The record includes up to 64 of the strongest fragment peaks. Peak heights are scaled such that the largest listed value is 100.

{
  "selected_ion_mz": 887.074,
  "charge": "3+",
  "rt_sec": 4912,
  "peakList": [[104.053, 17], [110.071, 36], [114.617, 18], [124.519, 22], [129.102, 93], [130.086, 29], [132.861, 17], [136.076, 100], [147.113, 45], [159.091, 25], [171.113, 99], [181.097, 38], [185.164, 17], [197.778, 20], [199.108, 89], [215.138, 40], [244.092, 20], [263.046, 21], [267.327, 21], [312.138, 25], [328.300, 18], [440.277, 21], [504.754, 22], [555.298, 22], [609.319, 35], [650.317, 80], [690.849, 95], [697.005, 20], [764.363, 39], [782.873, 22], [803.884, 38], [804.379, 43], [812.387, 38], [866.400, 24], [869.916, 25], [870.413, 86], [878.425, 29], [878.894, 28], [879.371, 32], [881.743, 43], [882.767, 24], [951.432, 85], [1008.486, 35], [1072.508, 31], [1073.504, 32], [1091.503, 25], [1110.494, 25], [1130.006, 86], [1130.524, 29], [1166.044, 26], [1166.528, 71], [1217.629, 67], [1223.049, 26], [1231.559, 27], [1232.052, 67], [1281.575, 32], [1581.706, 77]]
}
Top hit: PTMADELYN(+0.98)QDYPIHSVEDRHK (90%); else PTMADELYNQ(+0.98)DYPIHSVEDRHK (5%)
Too few site-determining ions to place the modification firmly.
Molecular formula: C115H171N31O40S | Cleavages seen: 12 of 21 | Protein: Glycine amidinotransferase, mitochondrial (GATM, P50440) | Order not shown by the fragments: M3-A4, E6-L7, Q10-D11, P13-E18, R20-H21
Identified fragments, assuming the first: 104.053: Imm-M, 110.071: Imm-H, 129.102: y1-H2O, 130.086: y1-NH3, 136.076: Imm-Y, 147.113: y1, 171.113: a2, 181.097: b2-H2O, 199.108: b2, 244.092: int. N(+0.98)Q, 312.138: b3-H2O, 440.277: y3, 555.298: y4, 609.319: y10 2+, 690.849: y11 2+, 803.884: y13-NH3 2+, 804.379: y13-NH3 2+ iso1, 812.387: y13 2+, 869.916: y14 2+, 951.432: y15 2+, 1072.508: y17 2+, 1110.494: b19 2+, 1130.006: y18 2+, 1217.629: y10, 1281.575: y21 2+

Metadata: Source species: Homo sapiens. Sample conditions: method: Q Exactive, LC-MS/MS. Digested with trypsin. Ion dissociation was performed by HCD.